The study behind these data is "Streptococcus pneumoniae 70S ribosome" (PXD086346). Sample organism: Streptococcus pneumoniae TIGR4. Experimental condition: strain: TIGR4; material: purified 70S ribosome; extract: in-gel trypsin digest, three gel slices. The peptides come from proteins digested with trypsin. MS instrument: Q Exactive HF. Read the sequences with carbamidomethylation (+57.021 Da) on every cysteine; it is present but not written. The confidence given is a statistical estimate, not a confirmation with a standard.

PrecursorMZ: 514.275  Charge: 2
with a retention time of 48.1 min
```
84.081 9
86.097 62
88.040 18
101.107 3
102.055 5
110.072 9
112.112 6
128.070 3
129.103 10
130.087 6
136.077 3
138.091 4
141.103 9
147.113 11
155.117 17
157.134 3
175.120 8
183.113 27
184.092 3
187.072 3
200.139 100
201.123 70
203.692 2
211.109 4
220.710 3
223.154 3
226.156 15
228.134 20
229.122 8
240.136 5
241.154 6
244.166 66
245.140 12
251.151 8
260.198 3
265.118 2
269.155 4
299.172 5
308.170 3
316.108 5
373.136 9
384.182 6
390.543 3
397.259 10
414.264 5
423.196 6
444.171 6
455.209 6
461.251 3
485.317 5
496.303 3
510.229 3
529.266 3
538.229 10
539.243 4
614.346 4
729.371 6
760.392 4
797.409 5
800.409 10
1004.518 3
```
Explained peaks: 200.139 [a2]; 244.166 [y2]; 86.097 [imm L/I]; 228.134 [b2]; 88.040 [imm D]; 226.156 [y2-H2O]; 147.113 [y1]; 129.103 [y1-H2O]; 800.409 [y8]; 84.081 [imm K-NH3]; 373.136 [int(DEAG)]; 130.087 [y1-NH3]; 729.371 [y7]; 299.172 [b3]; 485.317 [y5]; 414.264 [y4]; 102.055 [imm E]; 211.109 [b2-NH3]; 614.346 [y6]; 101.107 [imm K]; 187.072 [int(AD)]
Candidate peptides:
1. NLADEAGLPK, probability 0.65
2. NLADEAGIPK, probability 0.30
The I/L forms fit the peaks equally well.